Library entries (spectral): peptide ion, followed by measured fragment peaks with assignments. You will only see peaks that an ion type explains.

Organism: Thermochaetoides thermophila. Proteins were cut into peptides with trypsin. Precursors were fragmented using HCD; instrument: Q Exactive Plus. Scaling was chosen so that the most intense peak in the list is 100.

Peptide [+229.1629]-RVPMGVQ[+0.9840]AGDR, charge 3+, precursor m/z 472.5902
[
[112.087, 11%] [R-NH3 immonium]
[157.097, 11%] [GV internal]
[158.092, 17%] [y1-NH3]
[175.119, 97%] [y1]
[193.639, 27%] [b1^2]
[230.170, 24%] [intact tag]
[283.186, 13%] [b3-NH3^2]
[347.166, 18%] [y3]
[385.729, 18%] [b5^2]
[386.271, 13%] [b1]
[418.203, 64%] [y4]
[435.264, 13%] [b6^2]
[466.587, 11%] [parent-H2O^3]
[468.312, 98%] [b2-NH3]
[499.785, 64%] [b7^2]
[529.234, 17%] [y5-H2O]
[535.304, 17%] [b8^2]
[547.246, 65%] [y5]
[563.814, 32%] [b9^2]
[621.328, 100%] [b10^2]
[646.314, 17%] [y6]
[696.406, 11%] [b4-NH3]
[703.336, 76%] [y7]
[753.427, 51%] [b5-NH3]
[770.452, 15%] [b5]
[834.375, 20%] [y8]
[852.496, 9%] [b6-NH3]
[931.429, 30%] [y9]
[1030.496, 8%] [y10]
]
Assignment confidence: near certain, 99%